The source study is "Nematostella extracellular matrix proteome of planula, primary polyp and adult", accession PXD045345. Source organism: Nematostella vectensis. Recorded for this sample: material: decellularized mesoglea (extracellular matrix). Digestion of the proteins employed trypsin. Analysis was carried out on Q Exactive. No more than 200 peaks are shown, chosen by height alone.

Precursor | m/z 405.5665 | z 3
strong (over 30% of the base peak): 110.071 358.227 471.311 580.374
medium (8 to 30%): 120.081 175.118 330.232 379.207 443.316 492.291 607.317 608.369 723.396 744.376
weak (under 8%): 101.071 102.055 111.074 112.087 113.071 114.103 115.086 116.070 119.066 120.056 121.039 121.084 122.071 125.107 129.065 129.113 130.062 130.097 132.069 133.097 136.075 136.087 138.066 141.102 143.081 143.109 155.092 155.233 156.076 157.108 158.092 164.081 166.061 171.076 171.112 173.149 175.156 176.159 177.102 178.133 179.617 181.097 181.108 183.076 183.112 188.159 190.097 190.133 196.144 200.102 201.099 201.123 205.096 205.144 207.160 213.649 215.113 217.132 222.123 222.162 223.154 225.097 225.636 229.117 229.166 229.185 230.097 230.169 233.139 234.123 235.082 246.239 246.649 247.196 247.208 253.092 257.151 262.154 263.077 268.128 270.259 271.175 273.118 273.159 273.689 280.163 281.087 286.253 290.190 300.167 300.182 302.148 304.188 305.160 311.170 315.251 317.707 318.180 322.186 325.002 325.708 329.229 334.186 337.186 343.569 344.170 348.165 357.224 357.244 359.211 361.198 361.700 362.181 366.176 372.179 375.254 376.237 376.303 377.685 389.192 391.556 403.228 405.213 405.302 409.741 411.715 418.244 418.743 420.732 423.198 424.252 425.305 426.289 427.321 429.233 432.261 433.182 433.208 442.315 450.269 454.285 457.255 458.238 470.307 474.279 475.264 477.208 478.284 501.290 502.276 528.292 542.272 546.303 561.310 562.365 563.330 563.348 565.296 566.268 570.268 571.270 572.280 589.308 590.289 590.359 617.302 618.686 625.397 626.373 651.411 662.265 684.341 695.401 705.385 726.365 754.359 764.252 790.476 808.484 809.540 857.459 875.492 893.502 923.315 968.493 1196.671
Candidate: (+229.16)-QLHDLGFR
Probability: 99%
Precursor error: +0.5 ppm
Intensity explained: 84%
Bonds covered: 7 of 7
From protein: Bifunctional purine biosynthesis protein ATIC (NEMVEDRAFT_v1g170139, A7SFU6)
Species: Nematostella vectensis
Assigned peaks: 110.071 is immonium H; 358.227 is b1; 471.311 is b2; 580.374 is a3; 492.291 is y4; 607.317 is y5; 723.396 is b4; 175.118 is y1; 379.207 is y3; 330.232 is a1; 608.369 is b3; 120.081 is immonium F; 443.316 is a2; 744.376 is y6; 158.092 is y1-NH3; 230.169 is tag ion; 253.092 is int HD; 177.102 is int GF-CO; 362.181 is y3-NH3; 305.160 is y2-NH3; 111.074 is immonium H isotope; 201.123 is int DL-CO; 205.096 is int GF; 112.087 is immonium R-NH3; 475.264 is y4-NH3; 893.502 is b6; 322.186 is y2; 589.308 is y5-H2O; 229.117 is int DL; 590.289 is y5-NH3; 857.459 is y7; 695.401 is a4; 366.176 is int LHD; 418.743 is b5++; 705.385 is b4-H2O; 474.279 is y4-H2O; 157.108 is y1-H2O; 121.084 is immonium F isotope; 454.285 is b2-NH3; 171.112 is int LG; 875.492 is b6-H2O; 726.365 is y6-H2O; 129.113 is immonium R; 318.180 is int LGF; 429.233 is y7++; 423.198 is int HDLG; 433.208 is int DLGF; 225.097 is int HD-CO; 101.071 is immonium Q; 361.198 is y3-H2O; 409.741 is b5-H2O++; 246.649 is y4++; 590.359 is b3-H2O